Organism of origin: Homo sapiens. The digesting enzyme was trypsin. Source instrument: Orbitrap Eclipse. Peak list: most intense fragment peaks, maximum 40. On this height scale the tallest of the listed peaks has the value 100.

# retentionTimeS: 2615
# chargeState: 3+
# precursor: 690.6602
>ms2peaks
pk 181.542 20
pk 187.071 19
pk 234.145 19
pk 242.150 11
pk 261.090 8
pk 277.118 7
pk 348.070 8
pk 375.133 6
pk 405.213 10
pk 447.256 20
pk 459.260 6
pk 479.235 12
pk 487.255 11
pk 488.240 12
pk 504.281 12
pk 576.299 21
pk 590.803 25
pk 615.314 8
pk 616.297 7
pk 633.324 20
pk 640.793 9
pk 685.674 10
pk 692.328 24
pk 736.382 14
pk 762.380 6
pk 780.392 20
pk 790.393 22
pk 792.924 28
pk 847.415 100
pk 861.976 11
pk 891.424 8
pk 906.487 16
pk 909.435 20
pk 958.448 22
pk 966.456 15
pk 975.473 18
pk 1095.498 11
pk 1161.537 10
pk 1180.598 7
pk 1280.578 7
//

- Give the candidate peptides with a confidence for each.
  QLYVEFEGEQGVDEGGVSK
Assignment confidence: 0.99

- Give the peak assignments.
  187.07: int. EG | 234.15: y2 | 242.15: b2 | 277.12: int. EF | 405.21: b3 | 447.26: y5 | 479.24: y10-H2O 2+ | 487.26: b4-NH3 | 488.24: y10 2+ | 504.28: b4 | 576.30: y6 | 615.31: b5-H2O | 616.30: b5-NH3 | 633.32: b5 | 762.38: b6-H2O | 780.39: b6 | 790.39: y8 | 847.42: y9 | 891.42: b7-H2O | 909.44: b7 | 958.45: y10-NH3 | 966.46: b8 | 975.47: y10 | 1095.50: b9 | 1161.54: y12 | 1280.58: b11